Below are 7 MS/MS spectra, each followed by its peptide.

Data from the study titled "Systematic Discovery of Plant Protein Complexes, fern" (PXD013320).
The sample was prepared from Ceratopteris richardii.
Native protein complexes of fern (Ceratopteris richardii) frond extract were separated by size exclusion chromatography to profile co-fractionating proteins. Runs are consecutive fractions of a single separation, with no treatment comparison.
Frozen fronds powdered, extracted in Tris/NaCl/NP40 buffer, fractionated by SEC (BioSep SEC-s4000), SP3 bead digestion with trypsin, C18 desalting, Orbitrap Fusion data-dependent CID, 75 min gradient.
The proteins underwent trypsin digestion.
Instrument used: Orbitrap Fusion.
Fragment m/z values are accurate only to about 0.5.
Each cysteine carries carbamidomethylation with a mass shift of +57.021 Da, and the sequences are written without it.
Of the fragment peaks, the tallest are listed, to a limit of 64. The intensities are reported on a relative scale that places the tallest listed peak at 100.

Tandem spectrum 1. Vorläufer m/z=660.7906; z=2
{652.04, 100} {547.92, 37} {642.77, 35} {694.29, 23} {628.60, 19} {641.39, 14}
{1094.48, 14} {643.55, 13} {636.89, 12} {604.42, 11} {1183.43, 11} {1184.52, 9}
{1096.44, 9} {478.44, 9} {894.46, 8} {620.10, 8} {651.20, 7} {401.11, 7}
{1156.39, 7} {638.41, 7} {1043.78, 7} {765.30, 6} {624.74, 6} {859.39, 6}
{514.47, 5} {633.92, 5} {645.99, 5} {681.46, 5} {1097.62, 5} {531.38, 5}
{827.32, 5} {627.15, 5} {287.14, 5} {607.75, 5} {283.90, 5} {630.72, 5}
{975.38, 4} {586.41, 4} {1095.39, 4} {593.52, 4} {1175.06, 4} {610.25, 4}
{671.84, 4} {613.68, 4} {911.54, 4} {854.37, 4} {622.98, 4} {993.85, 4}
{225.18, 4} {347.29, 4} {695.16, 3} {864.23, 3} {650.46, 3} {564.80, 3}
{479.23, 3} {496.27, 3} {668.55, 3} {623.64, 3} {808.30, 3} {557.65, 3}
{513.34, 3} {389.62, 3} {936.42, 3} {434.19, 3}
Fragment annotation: 347.29 is y3 | 765.30 is y7 | 894.46 is y8 | 1096.44 is y10 | 1183.43 is y11 | 225.18 is b2 | 401.11 is y4-NH3 | 1156.39 is b11-H2O | 652.04 is parent-H2O++ | 1097.62 is y10 isotope | 1184.52 is y11 isotope
Candidate: HSSDEESMASIK
Estimated probability: 99%
Modified residues: none | Theoretical neutral mass: 1319.5663 Da | Error: +0.2 ppm | Cleavages seen: 5 of 11 | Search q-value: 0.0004 | Stretches of unproven order: S3-D4, E6-A9, S10-K12

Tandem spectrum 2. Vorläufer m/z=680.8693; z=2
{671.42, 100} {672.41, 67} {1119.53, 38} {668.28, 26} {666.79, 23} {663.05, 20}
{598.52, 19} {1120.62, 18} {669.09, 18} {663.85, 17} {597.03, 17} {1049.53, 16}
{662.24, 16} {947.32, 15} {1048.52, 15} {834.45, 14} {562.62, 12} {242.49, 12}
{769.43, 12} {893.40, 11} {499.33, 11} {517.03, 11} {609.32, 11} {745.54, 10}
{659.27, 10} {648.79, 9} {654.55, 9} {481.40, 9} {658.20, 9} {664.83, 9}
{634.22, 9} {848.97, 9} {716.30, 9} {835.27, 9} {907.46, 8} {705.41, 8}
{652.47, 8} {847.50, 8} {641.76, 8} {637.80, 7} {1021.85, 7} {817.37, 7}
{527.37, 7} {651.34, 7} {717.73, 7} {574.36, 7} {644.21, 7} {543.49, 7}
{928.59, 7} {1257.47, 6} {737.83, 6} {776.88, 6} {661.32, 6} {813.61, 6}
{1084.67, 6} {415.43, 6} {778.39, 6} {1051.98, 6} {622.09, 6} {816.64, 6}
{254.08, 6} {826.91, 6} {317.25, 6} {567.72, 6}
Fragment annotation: 634.22 is y6 | 705.41 is y7 | 834.45 is y8 | 947.32 is y9 | 1048.52 is y10 | 1119.53 is y11 | 527.37 is b5 | 817.37 is y8-NH3 | 499.33 is a5 | 671.42 is parent-H2O++ | 835.27 is y8 isotope | 1120.62 is y11 isotope
Candidate: LQATLEAAELSSK
Estimated probability: 99%
Modified residues: none | Theoretical neutral mass: 1359.7246 Da | Error: -0.4 ppm | Cleavages seen: 6 of 12 | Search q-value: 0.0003 | Stretches of unproven order: L1-Q2, A8-K13

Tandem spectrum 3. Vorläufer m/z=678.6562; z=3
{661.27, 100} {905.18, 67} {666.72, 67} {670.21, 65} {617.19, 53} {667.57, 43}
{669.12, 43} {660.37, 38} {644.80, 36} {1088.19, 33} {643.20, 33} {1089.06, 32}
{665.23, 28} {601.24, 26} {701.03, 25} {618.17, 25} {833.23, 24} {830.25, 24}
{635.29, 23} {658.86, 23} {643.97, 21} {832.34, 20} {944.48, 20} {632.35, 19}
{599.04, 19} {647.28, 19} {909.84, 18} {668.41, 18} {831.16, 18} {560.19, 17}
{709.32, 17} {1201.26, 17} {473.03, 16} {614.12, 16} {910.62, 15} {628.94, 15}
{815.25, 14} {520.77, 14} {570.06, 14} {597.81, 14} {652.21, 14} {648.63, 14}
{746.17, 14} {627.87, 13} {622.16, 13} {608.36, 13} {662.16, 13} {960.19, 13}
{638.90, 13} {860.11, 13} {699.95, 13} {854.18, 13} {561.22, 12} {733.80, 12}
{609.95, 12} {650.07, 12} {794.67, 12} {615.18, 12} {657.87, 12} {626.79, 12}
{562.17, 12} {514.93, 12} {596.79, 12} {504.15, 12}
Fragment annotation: 473.03 is y4 | 560.19 is y5 | 617.19 is y6 | 746.17 is y7 | 833.23 is y8 | 832.34 is y15++ | 614.12 is b6 | 830.25 is b8 | 1088.19 is b10 | 601.24 is b11++ | 644.80 is b12++ | 709.32 is b13++ | 944.48 is b18++ | 815.25 is y8-H2O | 618.17 is y6 isotope
Candidate: LGLSNESEEELSEGSPQTK
Estimated probability: 99%
Modified residues: none | Theoretical neutral mass: 2032.9437 Da | Error: +1.5 ppm | Cleavages seen: 10 of 18 | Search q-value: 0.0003 | Stretches of unproven order: L1-S4, N5-E6, S7-E8, P16-T18

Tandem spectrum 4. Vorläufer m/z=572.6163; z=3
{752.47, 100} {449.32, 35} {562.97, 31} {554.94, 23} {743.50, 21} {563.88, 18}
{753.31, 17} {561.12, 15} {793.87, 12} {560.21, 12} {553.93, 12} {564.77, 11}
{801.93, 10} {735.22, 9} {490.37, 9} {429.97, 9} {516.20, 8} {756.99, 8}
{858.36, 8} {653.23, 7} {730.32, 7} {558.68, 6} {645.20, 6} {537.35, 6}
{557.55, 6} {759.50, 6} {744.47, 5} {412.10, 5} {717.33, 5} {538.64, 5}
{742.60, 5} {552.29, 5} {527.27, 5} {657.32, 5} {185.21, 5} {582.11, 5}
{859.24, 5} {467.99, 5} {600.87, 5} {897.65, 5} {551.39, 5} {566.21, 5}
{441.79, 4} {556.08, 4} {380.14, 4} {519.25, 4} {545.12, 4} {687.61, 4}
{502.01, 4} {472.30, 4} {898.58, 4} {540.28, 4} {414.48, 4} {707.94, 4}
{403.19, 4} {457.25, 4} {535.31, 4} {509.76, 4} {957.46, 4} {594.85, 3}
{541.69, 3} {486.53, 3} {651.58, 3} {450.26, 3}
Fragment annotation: 403.19 is y3 | 516.20 is y4 | 645.20 is y5 | 801.93 is y13++ | 957.46 is b8 | 735.22 is y12-H2O++ | 429.97 is y7++ or b7++ | 858.36 is y7 or b7
Candidate: LDEEELEVNEIQQK
Estimated probability: 90%
Modified residues: none | Theoretical neutral mass: 1714.8261 Da | Error: +0.6 ppm | Cleavages seen: 5 of 13 | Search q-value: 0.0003 | Stretches of unproven order: D2-V8, Q12-K14

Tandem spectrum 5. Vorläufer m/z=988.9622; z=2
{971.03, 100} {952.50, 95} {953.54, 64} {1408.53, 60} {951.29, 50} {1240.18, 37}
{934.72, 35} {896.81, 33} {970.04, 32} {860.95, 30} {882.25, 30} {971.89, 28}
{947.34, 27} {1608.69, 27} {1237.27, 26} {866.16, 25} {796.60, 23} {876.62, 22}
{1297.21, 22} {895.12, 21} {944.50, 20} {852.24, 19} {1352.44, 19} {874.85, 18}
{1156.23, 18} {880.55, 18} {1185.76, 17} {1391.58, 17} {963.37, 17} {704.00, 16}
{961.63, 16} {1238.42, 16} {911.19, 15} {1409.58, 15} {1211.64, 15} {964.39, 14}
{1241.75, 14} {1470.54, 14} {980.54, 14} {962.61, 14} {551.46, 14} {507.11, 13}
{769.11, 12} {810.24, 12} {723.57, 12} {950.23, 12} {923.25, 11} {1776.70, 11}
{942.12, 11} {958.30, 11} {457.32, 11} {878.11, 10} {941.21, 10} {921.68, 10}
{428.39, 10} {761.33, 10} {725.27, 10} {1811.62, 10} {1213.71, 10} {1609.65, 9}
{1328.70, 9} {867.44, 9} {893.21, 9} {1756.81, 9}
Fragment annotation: 507.11 is y5 | 951.29 is y9 | 1237.27 is y12 | 1408.53 is y14 | 761.33 is y15++ | 1608.69 is y16 | 896.81 is y18++ | 1470.54 is b15 | 551.46 is b6-H2O | 1756.81 is b18-NH3 | 1238.42 is y12 isotope | 1409.58 is y14 isotope | 1609.65 is y16 isotope
Candidate: ALALSLGNGNDSNNEDTSGK
Estimated probability: 99%
Modified residues: none | Theoretical neutral mass: 1975.9083 Da | Error: +0.8 ppm | Cleavages seen: 7 of 19 | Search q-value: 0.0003 | Stretches of unproven order: A1-L2, A3-L4, G7-N8, G9-D11, S12-E15, D16-K20

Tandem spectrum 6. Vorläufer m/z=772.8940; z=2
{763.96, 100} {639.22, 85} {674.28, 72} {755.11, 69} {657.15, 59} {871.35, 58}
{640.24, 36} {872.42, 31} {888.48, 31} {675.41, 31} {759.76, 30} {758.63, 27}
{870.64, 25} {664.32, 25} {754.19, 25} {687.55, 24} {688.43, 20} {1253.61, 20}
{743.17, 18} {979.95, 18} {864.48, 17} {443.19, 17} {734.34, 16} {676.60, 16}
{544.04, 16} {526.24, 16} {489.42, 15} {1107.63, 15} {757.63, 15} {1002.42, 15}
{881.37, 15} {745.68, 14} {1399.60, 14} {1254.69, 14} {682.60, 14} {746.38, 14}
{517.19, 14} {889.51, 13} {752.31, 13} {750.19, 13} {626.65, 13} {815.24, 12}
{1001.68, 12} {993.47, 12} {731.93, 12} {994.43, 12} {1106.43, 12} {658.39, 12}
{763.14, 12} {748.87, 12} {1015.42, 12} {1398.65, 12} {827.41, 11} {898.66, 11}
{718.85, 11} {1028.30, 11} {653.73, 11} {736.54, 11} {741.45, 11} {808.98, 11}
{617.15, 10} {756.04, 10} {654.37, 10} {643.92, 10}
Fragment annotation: 489.42 is y4 | 617.15 is y5 | 674.28 is y6 | 888.48 is y8 | 1001.68 is y9 | 443.19 is b4 | 544.04 is b5 | 657.15 is b6 | 871.35 is b8 | 1398.65 is b13 | 526.24 is b5-H2O | 639.22 is b6-H2O | 752.31 is b7-H2O | 763.96 is parent-H2O++ | 640.24 is b6-H2O isotope | 675.41 is y6 isotope | 872.42 is b8 isotope | 889.51 is y8 isotope
Candidate: [+42.0106]-AEEATLLTGQNEVK
Estimated probability: 99%
Modified residues: acetylation on the N-terminus | Theoretical neutral mass: 1543.7730 Da | Error: +0.3 ppm | Cleavages seen: 7 of 13 | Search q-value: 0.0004 | Stretches of unproven order: A1-A4, L7-T8, N11-V13

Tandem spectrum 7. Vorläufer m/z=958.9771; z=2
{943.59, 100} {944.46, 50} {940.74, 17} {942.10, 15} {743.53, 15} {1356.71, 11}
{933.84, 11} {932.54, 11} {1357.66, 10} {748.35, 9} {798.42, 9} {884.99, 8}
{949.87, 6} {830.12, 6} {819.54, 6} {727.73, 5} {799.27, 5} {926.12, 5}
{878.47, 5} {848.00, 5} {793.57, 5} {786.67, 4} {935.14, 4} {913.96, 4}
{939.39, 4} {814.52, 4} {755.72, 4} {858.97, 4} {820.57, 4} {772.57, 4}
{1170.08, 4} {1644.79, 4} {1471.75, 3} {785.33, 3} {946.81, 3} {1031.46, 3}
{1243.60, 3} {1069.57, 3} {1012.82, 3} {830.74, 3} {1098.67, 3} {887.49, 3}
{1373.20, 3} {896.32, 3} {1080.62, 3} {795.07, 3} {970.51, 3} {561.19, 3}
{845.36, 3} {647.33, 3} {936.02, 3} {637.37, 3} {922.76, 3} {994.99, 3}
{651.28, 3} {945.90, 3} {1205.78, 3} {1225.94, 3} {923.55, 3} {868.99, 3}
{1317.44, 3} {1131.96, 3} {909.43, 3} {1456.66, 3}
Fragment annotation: 647.33 is y5 | 748.35 is y6 | 819.54 is y7 | 932.54 is y8 | 1031.46 is y9 | 1356.71 is y12 | 1471.75 is y13 | 561.19 is b6 | 1098.67 is b11 | 1456.66 is b14 | 1080.62 is b11-H2O | 820.57 is y7 isotope | 1357.66 is y12 isotope
Candidate: ASISSDPNNVLATWQASR
Estimated probability: 99%
Modified residues: none | Theoretical neutral mass: 1915.9388 Da | Error: +0.4 ppm | Cleavages seen: 8 of 17 | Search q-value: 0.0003 | Stretches of unproven order: A1-S5, P7-N9, Q15-R18